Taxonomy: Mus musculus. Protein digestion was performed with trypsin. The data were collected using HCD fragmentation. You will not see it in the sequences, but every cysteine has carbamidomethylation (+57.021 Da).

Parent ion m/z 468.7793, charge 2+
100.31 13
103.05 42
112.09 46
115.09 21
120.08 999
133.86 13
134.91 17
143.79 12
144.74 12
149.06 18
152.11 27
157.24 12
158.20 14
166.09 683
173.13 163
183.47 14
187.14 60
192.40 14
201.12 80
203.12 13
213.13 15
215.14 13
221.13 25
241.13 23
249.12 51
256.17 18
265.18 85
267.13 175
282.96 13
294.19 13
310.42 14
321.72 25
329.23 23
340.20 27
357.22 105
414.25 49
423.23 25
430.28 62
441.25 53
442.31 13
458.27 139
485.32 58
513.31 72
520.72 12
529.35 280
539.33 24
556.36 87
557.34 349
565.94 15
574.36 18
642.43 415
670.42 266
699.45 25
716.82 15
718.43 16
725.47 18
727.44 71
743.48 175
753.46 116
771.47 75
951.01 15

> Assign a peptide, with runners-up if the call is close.
SIRTVLTF
How sure: very strong

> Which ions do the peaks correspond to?
112.09 R-17 immonium
120.08 F immonium
166.09 y1
173.13 a2
187.14 int LT-28
201.12 b2
215.14 int LT
221.13 b4-17^2+
249.12 y2-18
267.13 y2
329.23 a3
340.20 b3-17
357.22 b3
430.28 a4
441.25 b4-17
458.27 b4
529.35 a5
539.33 b5-18
557.34 b5
642.43 a6
670.42 b6
743.48 a7
753.46 b7-18
771.47 b7

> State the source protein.
All-trans-retinol dehydrogenase [NAD(+)] ADH7 (Adh7, Q64437), residues 367 to 374 (shared; other genes: 1).

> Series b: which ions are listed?
b2, b3, b4, b5, b6 and b7.

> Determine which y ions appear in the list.
y1 and y2.